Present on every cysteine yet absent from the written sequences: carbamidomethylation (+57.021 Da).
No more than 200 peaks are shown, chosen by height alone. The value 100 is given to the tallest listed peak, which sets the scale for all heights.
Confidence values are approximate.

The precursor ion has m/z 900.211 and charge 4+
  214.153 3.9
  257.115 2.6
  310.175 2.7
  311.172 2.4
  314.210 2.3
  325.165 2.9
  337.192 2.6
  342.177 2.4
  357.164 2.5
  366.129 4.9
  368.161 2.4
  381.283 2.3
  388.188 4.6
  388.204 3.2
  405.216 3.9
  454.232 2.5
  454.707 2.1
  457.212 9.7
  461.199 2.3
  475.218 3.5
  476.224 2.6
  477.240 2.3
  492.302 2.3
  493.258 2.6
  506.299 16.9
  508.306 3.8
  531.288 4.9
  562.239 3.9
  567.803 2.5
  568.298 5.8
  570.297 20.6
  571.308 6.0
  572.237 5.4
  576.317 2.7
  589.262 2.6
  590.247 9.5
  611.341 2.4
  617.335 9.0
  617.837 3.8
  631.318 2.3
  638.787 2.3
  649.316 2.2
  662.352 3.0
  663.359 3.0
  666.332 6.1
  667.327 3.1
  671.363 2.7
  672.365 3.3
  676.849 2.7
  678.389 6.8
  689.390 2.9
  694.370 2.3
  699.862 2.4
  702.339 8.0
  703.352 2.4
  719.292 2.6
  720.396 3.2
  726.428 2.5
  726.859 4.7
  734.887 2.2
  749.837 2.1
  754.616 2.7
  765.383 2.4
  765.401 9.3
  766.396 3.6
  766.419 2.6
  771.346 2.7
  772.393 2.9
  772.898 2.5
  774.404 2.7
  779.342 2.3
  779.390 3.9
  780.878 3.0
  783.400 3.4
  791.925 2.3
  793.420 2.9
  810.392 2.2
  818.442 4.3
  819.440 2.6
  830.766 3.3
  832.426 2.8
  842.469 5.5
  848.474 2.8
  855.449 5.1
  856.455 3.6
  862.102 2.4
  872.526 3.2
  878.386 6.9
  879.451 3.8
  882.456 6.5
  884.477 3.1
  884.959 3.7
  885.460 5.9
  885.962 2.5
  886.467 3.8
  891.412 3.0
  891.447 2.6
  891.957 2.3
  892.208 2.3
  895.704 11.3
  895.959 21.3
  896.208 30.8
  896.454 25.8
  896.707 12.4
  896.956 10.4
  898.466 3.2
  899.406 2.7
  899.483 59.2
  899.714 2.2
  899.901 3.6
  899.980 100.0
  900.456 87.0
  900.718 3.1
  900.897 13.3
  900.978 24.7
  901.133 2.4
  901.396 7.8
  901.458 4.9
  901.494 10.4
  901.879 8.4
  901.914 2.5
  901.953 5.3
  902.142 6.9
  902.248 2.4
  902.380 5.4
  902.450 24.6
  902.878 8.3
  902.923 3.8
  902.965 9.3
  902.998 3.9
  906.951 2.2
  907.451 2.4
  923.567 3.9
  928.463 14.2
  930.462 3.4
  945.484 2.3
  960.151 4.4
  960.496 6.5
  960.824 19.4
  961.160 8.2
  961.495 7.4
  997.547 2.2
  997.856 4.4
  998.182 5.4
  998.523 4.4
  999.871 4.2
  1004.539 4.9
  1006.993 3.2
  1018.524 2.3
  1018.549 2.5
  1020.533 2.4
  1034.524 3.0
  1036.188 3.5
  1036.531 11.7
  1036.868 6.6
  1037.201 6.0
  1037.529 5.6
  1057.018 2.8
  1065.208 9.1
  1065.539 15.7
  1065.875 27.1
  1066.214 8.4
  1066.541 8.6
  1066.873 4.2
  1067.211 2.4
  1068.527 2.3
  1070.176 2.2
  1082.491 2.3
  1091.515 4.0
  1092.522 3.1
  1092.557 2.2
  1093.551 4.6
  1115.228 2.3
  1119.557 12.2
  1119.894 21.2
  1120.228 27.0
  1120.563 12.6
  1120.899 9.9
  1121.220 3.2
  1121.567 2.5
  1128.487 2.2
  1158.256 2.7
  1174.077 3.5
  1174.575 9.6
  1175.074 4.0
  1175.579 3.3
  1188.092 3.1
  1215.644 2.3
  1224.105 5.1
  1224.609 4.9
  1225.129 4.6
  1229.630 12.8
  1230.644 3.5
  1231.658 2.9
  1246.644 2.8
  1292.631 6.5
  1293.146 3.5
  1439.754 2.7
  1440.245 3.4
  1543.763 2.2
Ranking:
- QLYSDLPVVHVYATNEPKPLGNAYYVCPVYK [0.99]
Molecular formula: C168H249N39O47S; Calculated mass: 3596.8014 Da; Share of listed intensity explained: 36%; Bond coverage: 17 of 30; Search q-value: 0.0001; Neutral mass: 3596.815 Da
Fragment annotation: 310.175 = y2, 506.299 = y4, 666.332 = y5, 765.401 = y6, 928.463 = y7, 1091.515 = y8, 667.327 = y11²⁺, 1543.763 = y13, 772.393 = y13²⁺, 884.959 = y15²⁺, 1057.018 = y18²⁺, 1092.557 = y19²⁺, 1174.077 = y20²⁺, 1439.754 = y25²⁺, 960.151 = y25³⁺, 997.856 = y26³⁺, 1036.188 = y27³⁺, 1065.208 = y28³⁺, 1119.557 = y29³⁺, 405.216 = b3, 649.316 = y5-NH3, 388.188 = b3-NH3, 475.218 = b4-NH3, 589.262 = b5-H2O, 590.247 = b5-NH3, 702.339 = b6-H2O, 898.466 = b8-H2O, 997.547 = b9-H2O, 567.803 = b10-H2O²⁺, 568.298 = b10-NH3²⁺, 617.335 = b11-H2O²⁺, 734.887 = b13-NH3²⁺, 906.951 = b16-NH3²⁺, 214.153 = a2, 895.704 = precursor-H2O⁴⁺, 895.959 = precursor-NH3⁴⁺, 366.129 = internal YSD, 617.837 = b11-H2O²⁺ 13C, 772.898 = y13²⁺ 13C, 885.460 = y15²⁺ 13C, 885.962 = y15²⁺ 13C2, 886.467 = y15²⁺ 13C3, 896.208 = precursor-NH3⁴⁺ 13C, 896.454 = precursor-NH3⁴⁺ 13C2, 896.707 = precursor-NH3⁴⁺ 13C3, 907.451 = b16-NH3²⁺ 13C, 998.182 = y26³⁺ 13C, 998.523 = y26³⁺ 13C2, 1036.531 = y27³⁺ 13C, 1036.868 = y27³⁺ 13C2, 1037.201 = y27³⁺ 13C3, 1065.539 = y28³⁺ 13C, 1065.875 = y28³⁺ 13C2, 1066.214 = y28³⁺ 13C3, 1092.522 = y8 13C, 1119.894 = y29³⁺ 13C, 1120.228 = y29³⁺ 13C2, 1120.563 = y29³⁺ 13C3, 1174.575 = y20²⁺ 13C, 1175.074 = y20²⁺ 13C2, 1175.579 = y20²⁺ 13C3, 1440.245 = y25²⁺ 13C

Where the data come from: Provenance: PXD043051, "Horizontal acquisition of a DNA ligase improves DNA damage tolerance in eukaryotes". Organism: Adineta vaga. Sample conditions: material: whole animal soluble protein extract. The sample was digested using trypsin. Data acquired on timsTOF Pro.